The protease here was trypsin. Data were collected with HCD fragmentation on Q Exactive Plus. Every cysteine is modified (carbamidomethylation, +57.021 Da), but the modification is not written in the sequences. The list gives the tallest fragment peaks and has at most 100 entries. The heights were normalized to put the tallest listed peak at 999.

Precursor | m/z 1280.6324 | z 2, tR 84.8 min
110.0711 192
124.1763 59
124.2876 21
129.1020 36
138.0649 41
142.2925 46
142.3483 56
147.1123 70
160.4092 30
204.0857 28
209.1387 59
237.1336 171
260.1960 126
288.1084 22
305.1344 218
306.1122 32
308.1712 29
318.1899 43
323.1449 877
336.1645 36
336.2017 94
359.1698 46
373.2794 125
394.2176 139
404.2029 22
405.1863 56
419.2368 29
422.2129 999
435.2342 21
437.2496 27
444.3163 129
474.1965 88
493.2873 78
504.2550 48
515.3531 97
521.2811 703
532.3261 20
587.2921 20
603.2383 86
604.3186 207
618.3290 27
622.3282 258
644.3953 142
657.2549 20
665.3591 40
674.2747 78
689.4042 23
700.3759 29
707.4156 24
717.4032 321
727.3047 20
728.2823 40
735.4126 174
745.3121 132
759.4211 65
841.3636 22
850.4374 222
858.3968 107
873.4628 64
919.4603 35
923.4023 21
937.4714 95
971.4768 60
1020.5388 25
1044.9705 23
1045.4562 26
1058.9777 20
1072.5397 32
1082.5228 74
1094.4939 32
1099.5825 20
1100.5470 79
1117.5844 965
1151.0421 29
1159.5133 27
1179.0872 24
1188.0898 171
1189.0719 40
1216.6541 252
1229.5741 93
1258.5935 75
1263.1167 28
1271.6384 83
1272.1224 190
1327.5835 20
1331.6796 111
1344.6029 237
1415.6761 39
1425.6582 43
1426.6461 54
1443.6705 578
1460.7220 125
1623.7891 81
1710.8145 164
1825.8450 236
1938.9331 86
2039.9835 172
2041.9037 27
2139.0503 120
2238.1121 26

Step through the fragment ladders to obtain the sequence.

Neutral mass 2559.250 Da (precursor m/z 1280.6324, 2+).

y ladder, read from the C-terminal end, beginning with water plus a proton (19.018):
y1 147.1123: +128.0945 = K
y2 260.1960: +113.0837 = L/I
y3 373.2794: +113.0834 = L/I
y4 444.3163: +71.0369 = A
y5 515.3531: +71.0368 = A
y6 644.3953: +129.0422 = E
y7 759.4211: +115.0258 = D
y8 873.4628: +114.0417 = N
y9 1020.5388: +147.0760 = F
y10 1117.5844: +97.0456 = P
y11 1216.6541: +99.0697 = V
y12 1331.6796: +115.0255 = D
y13 1460.7220: +129.0424 = E
y14 1623.7891: +163.0671 = Y
y15 1710.8145: +87.0254 = S
y16 1825.8450: +115.0305 = D
y17 1938.9331: +113.0881 = L/I
y18 2039.9835: +101.0504 = T
y19 2139.0503: +99.0668 = V
y20 2238.1121: +99.0618 = V
End of the y ladder to MH+: 322.15 = a stretch that the mass alone does not identify

The b series is read from the N-terminus and starts from a proton (1.007):
b 323.1449: +322.1376 = a stretch that the mass alone does not identify
b 422.2129: +99.0680 = V
b 521.2811: +99.0682 = V
b 622.3282: +101.0471 = T
b 735.4126: +113.0844 = L/I
b 850.4374: +115.0248 = D
b 937.4714: +87.0340 = S
b 1229.5741: +292.1027 = possibly E + Y (order not shown)
b 1344.6029: +115.0288 = D
b 1443.6705: +99.0676 = V

Together the steps give (322.1376 Da)VVTLDSYEDVPFNDEAALLK, with each open stretch written as its mass. I and L are not distinguished.

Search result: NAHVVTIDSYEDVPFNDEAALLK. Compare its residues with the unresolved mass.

Gap 322.1376 -> NAH (322.139)
The peptide's calculated mass is 2559.249 Da.

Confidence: 99%
Explained peaks: 147.1123 y1 +K; 260.1960 y2 +L; 373.2794 y3 +L; 444.3163 y4 +A; 515.3531 y5 +A; 644.3953 y6 +E; 759.4211 y7 +D; 873.4628 y8 +N; 1020.5388 y9 +F; 1117.5844 y10 +P; 1216.6541 y11 +V; 1331.6796 y12 +D; 1460.7220 y13 +E; 1623.7891 y14 +Y; 1710.8145 y15 +S; 1825.8450 y16 +D; 1938.9331 y17 +I; 2039.9835 y18 +T; 2139.0503 y19 +V; 2238.1121 y20 +V; 1188.0898 y21 2+ +H; 323.1449 b3 +NAH; 422.2129 b4 +V; 521.2811 b5 +V; 622.3282 b6 +T; 735.4126 b7 +I; 850.4374 b8 +D; 937.4714 b9 +S; 1229.5741 b11 +YE; 1344.6029 b12 +D; 1443.6705 b13 +V; 1058.9777 b19 2+; 1094.4939 b20 2+ +A; 1151.0421 b21 2+ +L; 129.1020 y1-H2O; 1099.5825 y10-H2O; 1179.0872 y21-H2O 2+; 305.1344 b3-H2O; 404.2029 b4-H2O; 405.1863 b4-NH3; 504.2550 b5-NH3; 604.3186 b6-H2O; 717.4032 b7-H2O; 919.4603 b9-H2O; 1082.5228 b10-H2O; 1327.5835 b12-NH3; 1425.6582 b13-H2O; 1426.6461 b13-NH3; 394.2176 a4; 493.2873 a5; 707.4156 a7; 1415.6761 a13; 1272.1224 prec-NH3 2+; 209.1387 internal-HV-CO; 237.1336 internal-HV; 308.1712 internal-AHV; 336.2017 internal-HVV; 359.1698 internal-PFN; 437.2496 internal-HVVT; 474.1965 internal-PFND; 603.2383 internal-PFNDE; 674.2747 internal-PFNDEA; 110.0711 imm(H)